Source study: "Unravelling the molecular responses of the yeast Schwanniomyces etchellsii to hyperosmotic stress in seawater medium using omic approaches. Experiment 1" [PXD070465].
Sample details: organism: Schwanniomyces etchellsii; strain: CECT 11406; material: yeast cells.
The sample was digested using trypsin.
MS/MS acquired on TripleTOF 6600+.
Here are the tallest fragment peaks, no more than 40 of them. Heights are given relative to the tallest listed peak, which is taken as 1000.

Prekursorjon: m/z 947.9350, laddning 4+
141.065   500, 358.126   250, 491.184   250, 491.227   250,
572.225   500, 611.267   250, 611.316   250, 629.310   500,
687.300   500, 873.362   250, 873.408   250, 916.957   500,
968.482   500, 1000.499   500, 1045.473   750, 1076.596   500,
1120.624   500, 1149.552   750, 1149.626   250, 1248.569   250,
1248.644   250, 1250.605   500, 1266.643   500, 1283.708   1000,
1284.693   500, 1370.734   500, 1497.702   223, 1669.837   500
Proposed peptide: GGAEQESSLWDENDQFYYDAISYGNHSQLLPVR - fairly confident
Mods: none
Bonds covered: 8 of 32
Observed mass: 3787.711 Da
Residues whose order the peaks leave open: G1-E6, S7-W10, D11-E12, N13-Y17, D19-I21, G24-R33
Peak assignments: y11 (1283.708) | b10 (1045.473) | b6 (572.225) | y16++ (916.957) | y10 (1120.624) | y21++ (1250.605) | y11-NH3 (1266.643) | y12 (1370.734) | y15 (1669.837)